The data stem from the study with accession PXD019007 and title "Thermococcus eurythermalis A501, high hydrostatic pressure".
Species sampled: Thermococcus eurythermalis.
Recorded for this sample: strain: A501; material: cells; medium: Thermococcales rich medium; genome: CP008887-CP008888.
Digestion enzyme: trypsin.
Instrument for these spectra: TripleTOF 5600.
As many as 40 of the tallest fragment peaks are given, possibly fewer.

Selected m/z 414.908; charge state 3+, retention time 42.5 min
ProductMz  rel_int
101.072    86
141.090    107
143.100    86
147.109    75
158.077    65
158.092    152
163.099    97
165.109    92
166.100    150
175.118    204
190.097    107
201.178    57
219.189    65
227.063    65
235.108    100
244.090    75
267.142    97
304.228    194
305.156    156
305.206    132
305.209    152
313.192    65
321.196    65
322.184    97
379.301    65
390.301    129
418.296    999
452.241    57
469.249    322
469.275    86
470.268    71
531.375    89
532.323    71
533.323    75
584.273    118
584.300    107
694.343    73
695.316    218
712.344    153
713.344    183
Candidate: [iTRAQ8plex]-LIQDFFR (confidence 0.99)
Calculated monoisotopic mass: 1241.7075 Da; Share of listed intensity explained: 55%; Cleavages seen: 6 of 6; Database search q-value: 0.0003; From protein: Peptide chain release factor subunit 1 (prf1, A0A097QV87); Measured neutral mass: 1241.702 Da; Stretches of unproven order: none
Marked peaks: 158.092 y1-NH3 | 175.118 y1 | 244.090 int. QD | 305.156 y2-NH3 | 305.209 cleaved tag | 322.184 y2 | 390.301 a1 | 418.296 b1 | 469.249 y3 | 531.375 b2 | 584.273 y4 | 694.343 y5-H2O | 695.316 y5-NH3 | 712.344 y5